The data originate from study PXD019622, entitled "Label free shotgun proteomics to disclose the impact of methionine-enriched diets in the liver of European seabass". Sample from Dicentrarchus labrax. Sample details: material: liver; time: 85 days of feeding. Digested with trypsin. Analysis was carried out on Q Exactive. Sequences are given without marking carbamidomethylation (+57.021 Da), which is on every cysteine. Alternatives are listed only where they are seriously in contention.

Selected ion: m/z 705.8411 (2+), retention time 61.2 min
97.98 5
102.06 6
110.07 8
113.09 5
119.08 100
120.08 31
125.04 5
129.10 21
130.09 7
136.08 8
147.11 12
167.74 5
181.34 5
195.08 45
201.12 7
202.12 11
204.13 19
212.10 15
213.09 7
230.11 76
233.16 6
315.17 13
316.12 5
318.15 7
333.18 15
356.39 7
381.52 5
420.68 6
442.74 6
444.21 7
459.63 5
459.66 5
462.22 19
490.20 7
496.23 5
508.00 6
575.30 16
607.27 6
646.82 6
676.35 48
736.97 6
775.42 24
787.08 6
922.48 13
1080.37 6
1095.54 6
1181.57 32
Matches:
1) TQSGDFVTLEEGK: 99%
PTMs: none
Chemical formula: C60H95N15O24
Monoisotopic mass: 1409.6674 Da
Error: +0.1 ppm
Intensity explained: 58%
Bond coverage: 9 of 12
From protein: Nicotinamide phosphoribosyltransferase (nampt1, A0A8C4IQ94)
Protein positions: 418-430
Protein's organism: Dicentrarchus labrax
Measured neutral mass: 1409.668 Da
Order not fixed by the main ion series: T1-Q2, S3-D5
Annotated peaks:
147.11 y1+
204.13 y2+
333.18 y3+
462.22 y4+
575.30 y5+
676.35 y6+
775.42 y7+
922.48 y8+
1181.57 y11+
230.11 b2+
129.10 y1-H2O+
130.09 y1-NH3+
315.17 y3-H2O+
444.21 y4-H2O+
212.10 b2-H2O+
213.09 b2-NH3+
202.12 a2+
201.12 int VT
316.12 int EEG
102.06 immonium E
120.08 immonium F